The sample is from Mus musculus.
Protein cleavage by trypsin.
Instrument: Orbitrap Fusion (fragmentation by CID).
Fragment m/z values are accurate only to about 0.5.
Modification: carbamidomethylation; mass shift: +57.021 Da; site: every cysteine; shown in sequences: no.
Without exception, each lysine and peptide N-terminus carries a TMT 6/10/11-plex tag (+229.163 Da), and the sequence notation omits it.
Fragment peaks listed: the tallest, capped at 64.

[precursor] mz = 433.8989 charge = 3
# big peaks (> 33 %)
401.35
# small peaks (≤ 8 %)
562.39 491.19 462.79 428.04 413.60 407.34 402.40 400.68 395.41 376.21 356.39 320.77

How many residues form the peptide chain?
7 residues.

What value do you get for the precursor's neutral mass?
Mass (neutral) 1298.675 Da, computed as (m/z − 1.00728) × 3.

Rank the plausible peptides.
1. RGQS(+79.97)ADK (confidence 99%)

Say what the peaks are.
320.77  b4-H3PO4++
401.35  prec-H3PO4+++
428.04  prec-H2O+++
562.39  y3+

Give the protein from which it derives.
Microtubule-associated serine/threonine-protein kinase 3 (Mast3, Q3U214), residues 1234 to 1240.

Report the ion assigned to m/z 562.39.
m/z: 562.39 | Ion: y3+ | Description: the last 3 residues (ADK), charge 1+

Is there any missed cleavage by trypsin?
missed=1; after R1.

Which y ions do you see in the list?
y3.